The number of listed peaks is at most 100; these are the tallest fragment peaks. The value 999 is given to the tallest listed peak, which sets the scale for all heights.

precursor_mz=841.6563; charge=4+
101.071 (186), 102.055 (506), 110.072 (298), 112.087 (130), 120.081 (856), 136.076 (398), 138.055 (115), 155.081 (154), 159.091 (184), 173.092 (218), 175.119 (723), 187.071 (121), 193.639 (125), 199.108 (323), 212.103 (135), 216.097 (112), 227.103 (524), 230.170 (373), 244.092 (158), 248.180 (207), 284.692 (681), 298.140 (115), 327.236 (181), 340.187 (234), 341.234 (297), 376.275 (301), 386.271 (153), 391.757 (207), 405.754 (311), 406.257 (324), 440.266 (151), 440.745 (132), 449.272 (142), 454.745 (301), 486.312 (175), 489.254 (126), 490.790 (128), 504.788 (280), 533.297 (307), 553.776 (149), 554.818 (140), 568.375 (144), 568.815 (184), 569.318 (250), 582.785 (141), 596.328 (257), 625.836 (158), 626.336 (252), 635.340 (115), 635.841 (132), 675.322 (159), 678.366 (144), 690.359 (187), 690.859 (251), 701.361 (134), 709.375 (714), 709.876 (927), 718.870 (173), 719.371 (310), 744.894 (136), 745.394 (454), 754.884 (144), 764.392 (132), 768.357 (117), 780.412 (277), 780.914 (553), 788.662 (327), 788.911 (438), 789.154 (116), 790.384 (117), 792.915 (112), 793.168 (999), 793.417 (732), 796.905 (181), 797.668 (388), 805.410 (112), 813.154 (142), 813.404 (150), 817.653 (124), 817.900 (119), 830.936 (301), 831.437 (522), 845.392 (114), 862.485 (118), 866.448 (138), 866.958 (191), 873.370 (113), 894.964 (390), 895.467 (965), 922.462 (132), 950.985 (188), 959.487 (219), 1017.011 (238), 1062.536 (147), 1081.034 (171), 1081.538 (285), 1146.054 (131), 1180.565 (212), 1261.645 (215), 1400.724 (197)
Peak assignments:
102.055: E immonium
112.087: R-17 immonium
120.081: F immonium
175.119: y1
193.639: b1(2+)
230.170: cleaved tag
284.692: b3-98(2+)
298.140: internal-APE
340.187: internal-PEL
341.234: b4-98(2+)
386.271: b1
405.754: b5-98(2+)
406.257: b5-98(2+) isotope
454.745: b5(2+)
489.254: b6-98(2+)
553.776: b7-98(2+)
568.375: b3-98
596.328: y10(2+)
678.366: y5
709.375: y12(2+)
709.876: y12(2+) isotope
744.894: y13(2+)
780.412: y14(2+)
790.384: y6-17
830.936: y15(2+)
831.437: y15(2+) isotope
866.448: y16(2+)
894.964: y17(2+)
959.487: y18(2+)
1400.724: y12-17
Assignment: (+229.16)-RLS(+79.97)LES(+79.97)EGANEGATAAPELSALEEAFRR (confidence 99%)
Modifications: a TMT 6/10/11-plex tag on the N-terminus, phosphorylation on S3 and phosphorylation on S6
Elemental formula: C133[13C]4H226N39[15N]O54P2
Share of listed intensity explained: 38%
Bonds covered: 12 of 27
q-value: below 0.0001
From protein: Tubulin polymerization-promoting protein (Tppp, Q7TQD2)
Residues: 29-56
Protein's organism: Mus musculus
Measured neutral mass: 3362.596 Da

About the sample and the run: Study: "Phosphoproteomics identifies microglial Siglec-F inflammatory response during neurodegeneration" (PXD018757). This one is from Mus musculus. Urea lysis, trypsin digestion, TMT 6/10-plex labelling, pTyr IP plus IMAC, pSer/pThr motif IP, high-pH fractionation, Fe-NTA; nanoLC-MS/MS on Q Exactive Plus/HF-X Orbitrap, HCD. The sample: method: TMT labelled, phosphopeptide enrichment, LC-MS/MS. enzyme=trypsin. Acquired with HCD fragmentation.